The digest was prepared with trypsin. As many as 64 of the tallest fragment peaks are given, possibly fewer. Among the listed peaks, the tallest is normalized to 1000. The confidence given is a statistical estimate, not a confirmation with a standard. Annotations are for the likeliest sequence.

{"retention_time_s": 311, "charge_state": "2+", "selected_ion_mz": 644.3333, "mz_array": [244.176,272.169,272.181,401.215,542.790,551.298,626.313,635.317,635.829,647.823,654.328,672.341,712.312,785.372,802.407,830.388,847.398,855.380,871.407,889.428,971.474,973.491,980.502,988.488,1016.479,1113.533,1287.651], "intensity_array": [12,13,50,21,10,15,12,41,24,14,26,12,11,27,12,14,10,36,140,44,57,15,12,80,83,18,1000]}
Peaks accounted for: 272.169 [y2+], 401.215 [y3+], 802.407 [y6+], 889.428 [y7+], 988.488 [y8+], 551.298 [y9++], 1016.479 [b9+], 1113.533 [b10+], 654.328 [y5-NH3+], 785.372 [y6-NH3+], 871.407 [y7-H2O+], 971.474 [y8-NH3+], 542.790 [y9-NH3++], 635.317 [precursor-H2O++], 1287.651 [precursor+]
Peptide call: GEIVSMNREPR 0.99
Modifications: none
Molecular formula: C52H90N18O18S
Theoretical neutral mass: 1286.6401 Da
Share of listed intensity explained: 88%
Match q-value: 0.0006
Precursor neutral mass: 1286.652 Da
Residues the ladder does not order: G1-E2, M6-R8